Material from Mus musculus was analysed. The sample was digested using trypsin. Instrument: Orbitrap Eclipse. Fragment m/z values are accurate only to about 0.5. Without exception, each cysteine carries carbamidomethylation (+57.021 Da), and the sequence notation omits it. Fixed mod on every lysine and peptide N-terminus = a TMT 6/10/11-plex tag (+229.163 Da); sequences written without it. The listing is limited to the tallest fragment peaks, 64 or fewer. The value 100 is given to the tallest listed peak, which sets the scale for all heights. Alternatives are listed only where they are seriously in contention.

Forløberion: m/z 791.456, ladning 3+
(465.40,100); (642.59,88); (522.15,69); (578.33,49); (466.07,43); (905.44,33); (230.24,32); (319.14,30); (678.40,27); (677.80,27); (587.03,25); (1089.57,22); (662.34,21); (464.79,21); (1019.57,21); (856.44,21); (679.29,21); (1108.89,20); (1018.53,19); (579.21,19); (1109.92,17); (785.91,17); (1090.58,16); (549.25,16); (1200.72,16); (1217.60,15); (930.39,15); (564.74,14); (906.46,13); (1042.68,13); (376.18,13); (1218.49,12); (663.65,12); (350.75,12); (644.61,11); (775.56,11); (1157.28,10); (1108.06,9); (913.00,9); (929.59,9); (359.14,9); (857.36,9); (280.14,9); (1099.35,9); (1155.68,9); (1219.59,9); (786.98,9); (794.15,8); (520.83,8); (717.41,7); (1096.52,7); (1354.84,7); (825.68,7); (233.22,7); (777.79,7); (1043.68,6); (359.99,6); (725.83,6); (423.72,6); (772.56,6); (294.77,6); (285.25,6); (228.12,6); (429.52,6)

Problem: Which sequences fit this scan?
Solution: KLGGDLLQALNEITESGR [high]

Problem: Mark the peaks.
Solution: y3 (319.14); y5 (549.25); y6 (662.34); y8 (905.44); y9 (1018.53); y10 (1089.57); y11 (1217.60); b2^2+ (350.75); b5 (929.59); b5^2+ (465.40); b6 (1042.68); b6^2+ (522.15); b7 (1155.68); b7^2+ (578.33); b8^2+ (642.59); b9 (1354.84); b9^2+ (678.40); b12^2+ (856.44); b13^2+ (913.00); y8 iso1 (906.46); b6 iso1 (1043.68); y10 iso1 (1090.58); y11 iso1 (1218.49)